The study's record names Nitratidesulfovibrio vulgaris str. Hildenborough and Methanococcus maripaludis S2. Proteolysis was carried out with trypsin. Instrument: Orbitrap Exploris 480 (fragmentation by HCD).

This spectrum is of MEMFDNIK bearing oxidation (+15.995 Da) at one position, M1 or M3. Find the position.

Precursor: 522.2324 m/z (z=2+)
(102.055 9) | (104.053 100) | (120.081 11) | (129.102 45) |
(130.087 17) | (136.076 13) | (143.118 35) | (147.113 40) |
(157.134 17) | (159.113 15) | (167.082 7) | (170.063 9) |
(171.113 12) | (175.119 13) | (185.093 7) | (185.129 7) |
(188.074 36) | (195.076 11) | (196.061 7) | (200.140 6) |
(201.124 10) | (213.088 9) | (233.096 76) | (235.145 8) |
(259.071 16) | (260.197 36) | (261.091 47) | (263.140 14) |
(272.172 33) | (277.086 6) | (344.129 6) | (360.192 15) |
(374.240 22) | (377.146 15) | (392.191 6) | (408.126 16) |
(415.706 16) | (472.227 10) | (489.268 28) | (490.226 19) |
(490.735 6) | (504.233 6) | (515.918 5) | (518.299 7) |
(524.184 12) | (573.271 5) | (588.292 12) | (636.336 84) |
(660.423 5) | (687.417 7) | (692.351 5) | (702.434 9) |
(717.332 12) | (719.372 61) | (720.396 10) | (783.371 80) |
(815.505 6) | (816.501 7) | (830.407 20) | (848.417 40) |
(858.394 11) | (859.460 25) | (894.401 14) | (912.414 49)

With the modification at M3, the peptide reads MEM[Oxidation]FDNIK. b(2) at 261.091, y(6) at 783.371 and y(7) at 912.414: consistent with M3, not with M1.

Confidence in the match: 99%
Explained peaks:
104.053	imm M
636.336	y(5)
783.371	y(6)
233.096	a(2)
719.372	y(6)-CH4SO
912.414	y(7)
261.091	b(2)
129.102	y(1)-H2O
848.417	y(7)-CH4SO
147.113	y(1)
260.197	y(2)
489.268	y(4)
374.240	y(3)
130.087	y(1)-NH3
408.126	b(3)
360.192	y(6)-CH4SO++
377.146	int(FDN)
894.401	y(7)-H2O
524.184	int(M[Oxidation]FDN)
120.081	imm F
102.055	imm E
344.129	b(3)-CH4SO
277.086	int(EM[Oxidation])
392.191	y(6)++